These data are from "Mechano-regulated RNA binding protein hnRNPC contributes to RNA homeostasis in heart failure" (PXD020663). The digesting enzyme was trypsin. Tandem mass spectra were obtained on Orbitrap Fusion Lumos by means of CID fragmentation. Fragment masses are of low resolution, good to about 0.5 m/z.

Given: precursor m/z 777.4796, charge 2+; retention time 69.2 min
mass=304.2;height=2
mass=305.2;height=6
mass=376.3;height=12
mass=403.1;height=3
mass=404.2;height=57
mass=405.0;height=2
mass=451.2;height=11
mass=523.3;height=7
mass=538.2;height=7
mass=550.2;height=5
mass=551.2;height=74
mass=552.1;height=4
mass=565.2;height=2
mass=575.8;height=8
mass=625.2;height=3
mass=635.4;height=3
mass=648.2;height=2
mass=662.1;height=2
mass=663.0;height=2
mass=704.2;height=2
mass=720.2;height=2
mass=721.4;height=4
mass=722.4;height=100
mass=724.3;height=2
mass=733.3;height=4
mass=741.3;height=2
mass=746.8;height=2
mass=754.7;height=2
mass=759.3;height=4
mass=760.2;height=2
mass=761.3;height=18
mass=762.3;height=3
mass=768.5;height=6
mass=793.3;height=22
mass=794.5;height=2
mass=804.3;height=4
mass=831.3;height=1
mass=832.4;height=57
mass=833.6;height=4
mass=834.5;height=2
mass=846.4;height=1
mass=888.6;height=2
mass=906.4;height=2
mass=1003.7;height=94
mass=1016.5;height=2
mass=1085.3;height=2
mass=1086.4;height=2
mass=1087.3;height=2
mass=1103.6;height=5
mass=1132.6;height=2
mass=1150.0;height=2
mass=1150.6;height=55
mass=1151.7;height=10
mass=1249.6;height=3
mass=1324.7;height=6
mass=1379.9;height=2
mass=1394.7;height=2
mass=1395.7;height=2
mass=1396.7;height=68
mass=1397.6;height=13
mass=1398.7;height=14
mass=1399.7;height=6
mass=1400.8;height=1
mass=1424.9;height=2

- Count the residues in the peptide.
  Residue count: 9.

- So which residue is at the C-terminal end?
  K = lysine.

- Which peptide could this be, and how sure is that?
  * [TMTpro]-VFPLAPSSK[TMTpro] | near certain

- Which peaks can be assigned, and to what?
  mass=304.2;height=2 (?)
mass=305.2;height=6 (?)
mass=376.3;height=12 (a1)
mass=403.1;height=3 (?)
mass=404.2;height=57 (b1)
mass=405.0;height=2 (b1 M+1)
mass=451.2;height=11 (y1)
mass=523.3;height=7 (a2)
mass=538.2;height=7 (y2)
mass=550.2;height=5 (?)
mass=551.2;height=74 (b2)
mass=552.1;height=4 (b2 M+1)
mass=565.2;height=2 (?)
mass=575.8;height=8 (y8^2)
mass=625.2;height=3 (y3)
mass=635.4;height=3 (?)
mass=648.2;height=2 (?)
mass=662.1;height=2 (?)
mass=663.0;height=2 (?)
mass=704.2;height=2 (?)
mass=720.2;height=2 (?)
mass=721.4;height=4 (?)
mass=722.4;height=100 (y4)
mass=724.3;height=2 (?)
mass=733.3;height=4 (?)
mass=741.3;height=2 (?)
mass=746.8;height=2 (?)
mass=754.7;height=2 (?)
mass=759.3;height=4 (?)
mass=760.2;height=2 (?)
mass=761.3;height=18 (b4)
mass=762.3;height=3 (b4 M+1)
mass=768.5;height=6 (p-18^2)
mass=793.3;height=22 (y5)
mass=794.5;height=2 (?)
mass=804.3;height=4 (?)
mass=831.3;height=1 (?)
mass=832.4;height=57 (b5)
mass=833.6;height=4 (b5 M+1)
mass=834.5;height=2 (?)
mass=846.4;height=1 (?)
mass=888.6;height=2 (y6-18)
mass=906.4;height=2 (y6)
mass=1003.7;height=94 (y7)
mass=1016.5;height=2 (b7)
mass=1085.3;height=2 (?)
mass=1086.4;height=2 (?)
mass=1087.3;height=2 (?)
mass=1103.6;height=5 (b8)
mass=1132.6;height=2 (?)
mass=1150.0;height=2 (?)
mass=1150.6;height=55 (y8)
mass=1151.7;height=10 (y8 M+1)
mass=1249.6;height=3 (?)
mass=1324.7;height=6 (?)
mass=1379.9;height=2 (?)
mass=1394.7;height=2 (?)
mass=1395.7;height=2 (?)
mass=1396.7;height=68 (?)
mass=1397.6;height=13 (?)
mass=1398.7;height=14 (?)
mass=1399.7;height=6 (?)
mass=1400.8;height=1 (?)
mass=1424.9;height=2 (?)